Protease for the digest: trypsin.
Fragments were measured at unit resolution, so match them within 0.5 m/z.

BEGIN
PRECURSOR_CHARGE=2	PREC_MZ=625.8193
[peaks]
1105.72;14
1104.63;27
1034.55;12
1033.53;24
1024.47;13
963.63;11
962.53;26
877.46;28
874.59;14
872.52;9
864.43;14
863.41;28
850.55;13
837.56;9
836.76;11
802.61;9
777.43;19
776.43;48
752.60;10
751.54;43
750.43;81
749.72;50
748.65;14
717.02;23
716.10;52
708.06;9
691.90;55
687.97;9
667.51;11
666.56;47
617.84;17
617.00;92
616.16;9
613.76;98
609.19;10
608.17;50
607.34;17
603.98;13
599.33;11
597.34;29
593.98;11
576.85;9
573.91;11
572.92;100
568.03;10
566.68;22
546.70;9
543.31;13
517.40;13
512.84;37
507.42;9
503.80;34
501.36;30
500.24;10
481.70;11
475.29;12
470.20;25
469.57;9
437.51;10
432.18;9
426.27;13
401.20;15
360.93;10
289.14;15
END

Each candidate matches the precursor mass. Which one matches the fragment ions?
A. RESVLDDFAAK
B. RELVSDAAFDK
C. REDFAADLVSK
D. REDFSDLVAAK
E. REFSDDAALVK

Answer: D
Ion types: b and y; matched: 7 for A, 3 for B, 3 for C, 13 for D and 4 for E.

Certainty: almost certain
Fragment annotation: 289.14 = y3, 401.20 = b3, 501.36 = y5, 607.34 = a5, 617.00 = parent-H2O++, 750.43 = b6, 751.54 = b6 M+1, 850.55 = y8, 863.41 = b7, 864.43 = b7 M+1, 962.53 = b8, 963.63 = b8 M+1, 1033.53 = b9, 1034.55 = b9 M+1, 1104.63 = b10, 1105.72 = b10 M+1